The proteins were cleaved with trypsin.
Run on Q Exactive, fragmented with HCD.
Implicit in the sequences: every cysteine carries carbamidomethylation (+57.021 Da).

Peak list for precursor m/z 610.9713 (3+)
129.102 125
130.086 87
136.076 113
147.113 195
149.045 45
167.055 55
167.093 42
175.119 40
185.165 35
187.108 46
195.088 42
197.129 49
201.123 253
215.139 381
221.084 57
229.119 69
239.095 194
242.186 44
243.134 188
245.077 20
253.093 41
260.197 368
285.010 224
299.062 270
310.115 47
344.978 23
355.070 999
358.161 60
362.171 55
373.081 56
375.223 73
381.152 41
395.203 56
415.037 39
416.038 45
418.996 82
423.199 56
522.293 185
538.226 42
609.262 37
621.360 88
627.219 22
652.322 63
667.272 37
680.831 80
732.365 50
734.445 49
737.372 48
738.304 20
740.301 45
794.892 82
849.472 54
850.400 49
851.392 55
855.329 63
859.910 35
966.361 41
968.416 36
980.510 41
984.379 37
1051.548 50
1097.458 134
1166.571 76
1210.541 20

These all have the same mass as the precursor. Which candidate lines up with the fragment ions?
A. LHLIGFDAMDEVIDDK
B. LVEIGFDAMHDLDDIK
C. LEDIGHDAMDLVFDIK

Which one? C, LEDIGHDAMDLVFDIK. Number of matched b and y ions: 1 for A, 3 for B and 19 for C.

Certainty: very strong
Fragment ions: 215.14 = a2 | 260.20 = y2 | 147.11 = y1 | 243.13 = b2 | 522.29 = y4 | 1097.46 = b10 | 129.10 = y1-H2O | 621.36 = y5 | 130.09 = y1-NH3 | 794.89 = y14²⁺ | 680.83 = y12²⁺ | 1166.57 = y10 | 375.22 = y3 | 652.32 = y11²⁺ | 358.16 = b3 | 423.20 = DIGH internal | 851.39 = b8 | 362.17 = VFD internal | 849.47 = y7 | 1051.55 = y9 | 734.45 = y6 | 850.40 = y15-H2O²⁺ | 737.37 = y13²⁺ | 310.12 = GHD internal | 242.19 = y2-H2O | 980.51 = y8 | 381.15 = GHDA internal | 1210.54 = b11